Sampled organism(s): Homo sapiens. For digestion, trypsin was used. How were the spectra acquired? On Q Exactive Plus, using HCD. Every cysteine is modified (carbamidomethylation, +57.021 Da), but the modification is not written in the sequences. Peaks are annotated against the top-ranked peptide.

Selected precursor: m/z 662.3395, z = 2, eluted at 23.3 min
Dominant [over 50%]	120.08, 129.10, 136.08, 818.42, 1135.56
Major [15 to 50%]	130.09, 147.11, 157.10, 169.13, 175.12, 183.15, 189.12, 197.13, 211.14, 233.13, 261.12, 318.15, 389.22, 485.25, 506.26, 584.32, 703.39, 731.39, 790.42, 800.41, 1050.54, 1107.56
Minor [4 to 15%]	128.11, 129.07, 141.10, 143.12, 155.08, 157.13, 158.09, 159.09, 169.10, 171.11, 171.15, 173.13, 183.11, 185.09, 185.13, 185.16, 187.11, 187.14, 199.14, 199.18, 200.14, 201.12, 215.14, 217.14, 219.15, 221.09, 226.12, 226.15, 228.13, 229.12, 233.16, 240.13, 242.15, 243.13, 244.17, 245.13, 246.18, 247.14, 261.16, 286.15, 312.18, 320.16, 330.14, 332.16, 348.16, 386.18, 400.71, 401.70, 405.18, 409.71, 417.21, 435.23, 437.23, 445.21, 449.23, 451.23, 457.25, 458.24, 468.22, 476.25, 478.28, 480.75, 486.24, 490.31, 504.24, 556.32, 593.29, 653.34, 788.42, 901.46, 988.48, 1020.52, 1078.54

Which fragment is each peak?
{"120.08": "immonium F", "136.08": "immonium Y", "171.11": "y2-H2O", "189.12": "y2", "228.13": "y3-H2O", "318.15": "internal-PYG", "320.16": "internal-YGV", "330.14": "internal-SPY-H2O", "332.16": "internal-FSP", "348.16": "internal-SPY", "386.18": "b3", "400.71": "b7-H2O++", "405.18": "internal-SPYG", "409.71": "b7++", "417.21": "internal-PYGV", "449.23": "b8-H2O++", "457.25": "a4", "458.24": "b8++", "468.22": "b4-NH3", "485.25": "b4", "506.26": "y5", "556.32": "a5", "584.32": "b5", "593.29": "y6", "703.39": "a6", "731.39": "b6", "790.42": "a7", "800.41": "b7-H2O", "818.42": "b7", "1050.54": "a9", "1078.54": "b9", "1107.56": "a10", "1135.56": "b10"}

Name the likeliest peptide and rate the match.
DRNVVFSPYGVA (confident, 99%)

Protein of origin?
Plasminogen activator inhibitor 1 (SERPINE1, P05121), residues 52 to 63.

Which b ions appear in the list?
b3, b4, b5, b6, b7, b8, b9 and b10.

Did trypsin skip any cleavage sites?
Yes, 1; the enzyme did not cut after R2.

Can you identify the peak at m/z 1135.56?
The peak at m/z 1135.56 is the ion b10, which here means the first 10 residues (DRNVVFSPYG), charge 1+.